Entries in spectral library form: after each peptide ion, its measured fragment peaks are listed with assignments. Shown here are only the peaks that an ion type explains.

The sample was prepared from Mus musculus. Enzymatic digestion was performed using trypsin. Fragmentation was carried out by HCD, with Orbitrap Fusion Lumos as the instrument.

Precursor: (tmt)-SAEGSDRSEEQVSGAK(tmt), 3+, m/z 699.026
230.170	720	whole tag
317.202	190	b1+
376.275	339	y1+
447.312	194	y2+
466.736	155	b7++
504.334	492	y3+
517.281	286	b3+
574.772	192	b9++
591.366	999	y4+
639.294	321	b10++
660.359	509	y10++
690.434	461	y5+
693.023	324	prec-H2O+++
703.322	353	b11++
776.362	558	b6+
789.899	384	y13++
818.493	321	y6+
860.404	177	b15++
889.939	301	y15++
915.436	304	b7-NH3+
947.534	185	y7+
1002.468	175	b8-NH3+
1131.510	208	b9-NH3+
1163.607	201	y9+
1260.553	218	b10-NH3+
1388.614	169	b11-NH3+
Match probability: 0.99

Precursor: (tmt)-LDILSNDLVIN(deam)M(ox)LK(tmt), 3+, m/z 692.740
202.082	52	SN internal
230.077	46	ND internal
230.170	192	whole tag
317.109	125	SND internal
376.275	555	y1+
458.281	340	b2+
489.360	482	y2+
543.370	41	a3+
571.365	423	b3+
572.397	245	y3-CH4SO+
636.395	115	y3+
684.449	486	b4+
687.424	374	y4-CH4SO+
751.422	239	y4+
753.470	66	b5-H2O+
771.482	155	b5+
800.508	280	y5-CH4SO+
864.506	128	y5+
885.524	46	b6+
983.526	51	b7-NH3+
1000.550	999	b7+
1113.635	219	b8+
1114.635	257	b8+ isotope
1212.701	59	b9+
Match probability: 0.99

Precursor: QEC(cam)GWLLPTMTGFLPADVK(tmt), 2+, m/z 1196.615
159.092	150	immonium W
218.059	51	C(cam)G internal
230.170	134	whole tag
244.108	82	GW internal
258.108	60	b2+
357.192	61	GWL internal
376.276	235	y1+
401.112	97	b3-NH3+
404.139	209	C(cam)GW internal
457.150	45	b4-H2O+
458.134	136	b4-NH3+
475.344	479	y2+
517.223	58	C(cam)GWL internal
590.371	131	y3+
633.245	48	a5+
635.285	56	PTMTGF internal
643.229	60	b5-H2O+
644.213	145	b5-NH3+
661.240	45	b5+
756.313	65	b6-H2O+
758.461	999	y5+
774.324	44	b6+
871.545	194	y6+
1018.613	47	y7+
1075.634	149	y8+
1176.682	96	y9+
1505.822	329	y12+
Match probability: 0.99

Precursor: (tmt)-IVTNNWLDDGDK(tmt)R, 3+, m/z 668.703
159.092	270	immonium W
175.119	118	y1+
230.170	573	whole tag
266.692	999	y2++
315.260	178	a1+
343.255	313	b1+
352.717	316	y4++
410.230	263	y5++
442.323	223	b2+
532.377	282	y2+
543.371	114	b3+
657.414	183	b4+
704.426	139	y4+
743.462	68	a5+
771.457	405	b5+
819.453	76	y5+
929.541	70	a6+
934.479	94	y6+
957.536	70	b6+
1047.564	80	y7+
1185.647	85	b8+
1300.673	100	b9+
1301.676	143	b9+ isotope
Match probability: 0.99

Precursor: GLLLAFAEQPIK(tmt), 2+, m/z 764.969
120.081	59	immonium F
143.118	75	a2+
171.113	92	b2+
191.118	43	AF-CO internal
199.181	41	LL-CO internal
201.087	34	AE internal
219.113	76	AF internal
227.175	60	LL internal
230.170	144	whole tag
258.109	34	EQ internal
284.197	234	b3+
290.150	32	AFA internal
329.146	28	AEQ internal
332.197	29	LAF internal
376.276	420	y1+
397.281	37	b4+
489.360	101	y2+
586.413	999	y3+
696.461	88	y4-H2O+
697.445	197	y4-NH3+
714.471	102	y4+
825.504	46	y5-H2O+
843.514	149	y5+
914.551	190	y6+
1061.619	150	y7+
1132.656	97	y8+
Match probability: 0.99

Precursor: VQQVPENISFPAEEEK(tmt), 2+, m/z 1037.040
199.108	41	PE-CO internal
200.139	146	a2+
211.108	140	b2-NH3+
227.102	127	PE internal
228.134	602	b2+
230.170	206	whole tag
257.124	115	QQ internal
338.183	34	b3-H2O+
339.166	99	b3-NH3+
341.146	305	PEN internal
356.193	473	b3+
376.276	243	y1+
454.230	95	QVPE internal
455.262	36	b4+
505.318	176	y2+
541.262	36	PENIS internal
634.361	159	y3+
763.404	104	y4+
834.440	56	y5+
913.483	55	y6-H2O+
931.493	999	y6+
1078.561	174	y7+
1079.565	196	y7+ isotope
1165.593	277	y8+
1166.596	347	y8+ isotope
1278.679	40	y9+
1618.815	84	y12+
Match probability: 0.99